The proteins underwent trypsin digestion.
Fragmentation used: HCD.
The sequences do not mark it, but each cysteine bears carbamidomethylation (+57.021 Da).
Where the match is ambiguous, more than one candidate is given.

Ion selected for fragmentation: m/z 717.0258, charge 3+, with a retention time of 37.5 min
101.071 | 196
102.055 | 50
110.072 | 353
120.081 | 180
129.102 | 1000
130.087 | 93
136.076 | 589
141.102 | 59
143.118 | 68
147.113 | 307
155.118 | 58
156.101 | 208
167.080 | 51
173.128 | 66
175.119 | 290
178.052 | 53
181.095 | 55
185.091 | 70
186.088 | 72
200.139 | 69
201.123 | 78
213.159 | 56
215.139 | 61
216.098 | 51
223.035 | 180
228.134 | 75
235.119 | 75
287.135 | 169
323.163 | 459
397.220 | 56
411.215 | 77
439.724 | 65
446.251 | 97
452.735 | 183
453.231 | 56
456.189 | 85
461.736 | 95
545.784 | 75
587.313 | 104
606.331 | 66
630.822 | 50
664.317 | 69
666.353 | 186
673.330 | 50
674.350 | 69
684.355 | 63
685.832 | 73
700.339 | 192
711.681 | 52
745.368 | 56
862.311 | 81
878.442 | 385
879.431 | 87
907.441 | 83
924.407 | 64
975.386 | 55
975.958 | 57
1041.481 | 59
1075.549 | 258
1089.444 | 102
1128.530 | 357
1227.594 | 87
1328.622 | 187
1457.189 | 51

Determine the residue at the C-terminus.
Arginine (R).

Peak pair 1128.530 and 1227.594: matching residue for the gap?
A difference of 99.064 is observed; it matches valine (V), residue mass 99.068.

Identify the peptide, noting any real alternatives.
{"KASSAAAPHTVSYPDNLTYR": "99%"}

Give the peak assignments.
* 110.072 = H immonium
* 136.076 = Y immonium
* 175.119 = y1
* 200.139 = b2
* 411.215 = b9 2+
* 439.724 = y7 2+
* 452.735 = b10-H2O 2+
* 453.231 = b10-NH3 2+
* 461.736 = b10 2+
* 545.784 = b12-H2O 2+
* 587.313 = b7
* 666.353 = y5
* 684.355 = b8
* 878.442 = y7
* 879.431 = y16-H2O 2+
* 1041.481 = y8
* 1128.530 = y9
* 1227.594 = y10
* 1328.622 = y11

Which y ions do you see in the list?
y1, y5, y7, y8, y9, y10 and y11.